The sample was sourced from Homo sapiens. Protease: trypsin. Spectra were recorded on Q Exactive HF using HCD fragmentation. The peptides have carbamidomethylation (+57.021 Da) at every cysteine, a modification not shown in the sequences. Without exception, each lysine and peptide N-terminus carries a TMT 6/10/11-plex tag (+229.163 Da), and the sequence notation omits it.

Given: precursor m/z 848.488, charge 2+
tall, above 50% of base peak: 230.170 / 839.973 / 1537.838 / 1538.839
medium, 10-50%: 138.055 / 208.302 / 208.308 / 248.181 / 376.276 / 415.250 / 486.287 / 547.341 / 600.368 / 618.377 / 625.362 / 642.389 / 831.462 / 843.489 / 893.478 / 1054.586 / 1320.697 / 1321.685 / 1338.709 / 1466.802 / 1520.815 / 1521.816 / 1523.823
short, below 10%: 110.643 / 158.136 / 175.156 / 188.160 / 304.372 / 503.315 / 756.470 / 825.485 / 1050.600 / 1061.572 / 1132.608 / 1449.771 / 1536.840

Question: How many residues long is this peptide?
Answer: The peptide is 14 residues long.

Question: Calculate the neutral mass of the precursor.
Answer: Computed: 1694.961 Da. Method: (m/z − 1.00728) × 2.

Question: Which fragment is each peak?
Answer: 376.276 is y1, 547.341 is y3, 618.377 is y4, 843.489 is y7, 1054.586 is y9, 415.250 is b3, 486.287 is b4, 642.389 is b5, 1320.697 is b13, 600.368 is y4-H2O, 625.362 is b5-NH3, 893.478 is b8-NH3, 1061.572 is b10-NH3, 1132.608 is b11-NH3, 839.973 is p-NH3^2, 230.170 is tag ion

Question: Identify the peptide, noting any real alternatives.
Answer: GGAARPNGPAAGNK (confidence 99%)

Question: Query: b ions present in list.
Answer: b3, b4, b5 and b13.

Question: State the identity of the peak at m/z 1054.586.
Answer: The ion y9 gives the peak at m/z 1054.586; it corresponds to the last 9 residues (PNGPAAGNK), charge 1+.

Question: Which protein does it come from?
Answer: Ras-related protein Rab-5C (RAB5C, P51148), residues 5 to 18.

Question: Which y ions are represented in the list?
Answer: y1, y3, y4, y7 and y9.